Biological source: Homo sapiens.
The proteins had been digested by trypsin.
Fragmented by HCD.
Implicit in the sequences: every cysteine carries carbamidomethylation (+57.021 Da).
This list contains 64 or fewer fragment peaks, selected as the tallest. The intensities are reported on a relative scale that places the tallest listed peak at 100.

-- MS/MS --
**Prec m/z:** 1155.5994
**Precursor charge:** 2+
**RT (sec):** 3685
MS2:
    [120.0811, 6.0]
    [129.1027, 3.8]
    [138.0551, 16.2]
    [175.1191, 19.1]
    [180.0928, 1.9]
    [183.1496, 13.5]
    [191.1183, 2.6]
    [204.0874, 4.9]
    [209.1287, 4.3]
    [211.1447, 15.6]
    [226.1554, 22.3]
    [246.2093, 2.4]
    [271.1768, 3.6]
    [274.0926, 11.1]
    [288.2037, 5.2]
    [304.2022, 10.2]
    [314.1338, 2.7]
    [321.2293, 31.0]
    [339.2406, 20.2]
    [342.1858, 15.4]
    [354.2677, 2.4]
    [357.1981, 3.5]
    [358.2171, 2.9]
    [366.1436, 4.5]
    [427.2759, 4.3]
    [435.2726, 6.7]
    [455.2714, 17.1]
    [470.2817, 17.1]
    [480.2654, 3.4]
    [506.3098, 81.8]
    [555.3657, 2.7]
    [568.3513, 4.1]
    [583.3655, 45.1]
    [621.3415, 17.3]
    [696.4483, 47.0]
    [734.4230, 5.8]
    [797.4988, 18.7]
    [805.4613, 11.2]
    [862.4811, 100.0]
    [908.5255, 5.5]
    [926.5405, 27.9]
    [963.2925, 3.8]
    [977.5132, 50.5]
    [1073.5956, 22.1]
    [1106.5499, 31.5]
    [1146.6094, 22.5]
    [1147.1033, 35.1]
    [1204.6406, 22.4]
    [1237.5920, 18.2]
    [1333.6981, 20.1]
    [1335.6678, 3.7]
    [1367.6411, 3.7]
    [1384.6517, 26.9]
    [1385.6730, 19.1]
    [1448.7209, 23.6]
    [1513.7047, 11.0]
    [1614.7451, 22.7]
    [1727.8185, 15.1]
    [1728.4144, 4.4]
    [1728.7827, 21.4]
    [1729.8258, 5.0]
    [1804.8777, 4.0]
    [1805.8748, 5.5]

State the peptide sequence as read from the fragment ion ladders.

Given a precursor m/z of 1155.5994 and a charge of 2+, the neutral mass equals 2309.184 Da.

y ladder from the C-terminus, baseline water + proton = 19.018:
y1 175.1191: +156.1013 = R
y2 288.2037: +113.0846 = L/I
y3 435.2726: +147.0689 = F
y4 506.3098: +71.0372 = A
y5 621.3415: +115.0317 = D
y6 734.4230: +113.0815 = L/I
y7 805.4613: +71.0383 = A
y8 862.4811: +57.0198 = G
y9 977.5132: +115.0321 = tentatively D
y10 1106.5499: +129.0367 = E
y11 1237.5920: +131.0421 = M
y12 1384.6517: +147.0597 = F
y13 1513.7047: +129.0530 = E
y14 1614.7451: +101.0404 = T
y15 1727.8185: +113.0734 = L/I
Between the last y ion and the whole peptide (MH+): 582.37 = residues left unassigned

b series read N-terminus first; origin at a proton (1.007):
b2 226.1554: +225.1481 = a gap, perhaps K + P
b3 339.2406: +113.0852 = L/I
b4 470.2817: +131.0411 = M
b5 583.3655: +113.0838 = L/I
b6 696.4483: +113.0828 = L/I
b7 797.4988: +101.0505 = T
b8 926.5405: +129.0417 = E
b10 1204.6406: +278.1001 = a gap, perhaps D + Y, or F + M
b11 1333.6981: +129.0575 = E
b12 1448.7209: +115.0228 = tentatively D
b(n) 1804.8777: +356.1568 = residues left unassigned

Putting the steps together: <gap 225.1481>LMLLTEFME<gap 115.0228>GALDAFLR. This is not a full sequence. L is written for L/I.

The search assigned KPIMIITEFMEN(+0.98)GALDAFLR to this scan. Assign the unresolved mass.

225.1481 = KP (calculated 225.148)
115.0228 = N(+0.98) (calculated 115.027)
Total: 2309.180 Da calculated, 2309.184 Da from the precursor.

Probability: 99%
Peak identities: 862.4811 is y8, 506.3098 is y4, 977.5132 is y9, 696.4483 is b6, 583.3655 is b5, 1147.1033 is parent-H2O^2+i, 1106.5499 is y10, 321.2293 is b3-H2O, 926.5405 is b8, 1384.6517 is y12, 1448.7209 is b12, 1614.7451 is y14, 1146.6094 is parent-H2O^2, 1204.6406 is b10, 226.1554 is b2, 339.2406 is b3, 1333.6981 is b11, 175.1191 is y1, 797.4988 is b7, 1237.5920 is y11, 621.3415 is y5, 470.2817 is b4, 455.2714 is int(PIMI), 211.1447 is int(PI), 342.1858 is int(PIM), 1727.8185 is y15, 183.1496 is int(PI-CO), 805.4613 is y7, 1513.7047 is y13, 435.2726 is y3, 120.0811 is immonium F, 734.4230 is y6, 1805.8748 is b16+i, 908.5255 is b8-H2O, 288.2037 is y2, 209.1287 is b2-NH3, 568.3513 is int(PIMII), 1804.8777 is b16, 1367.6411 is y12-NH3, 271.1768 is y2-NH3, 358.2171 is int(IMI)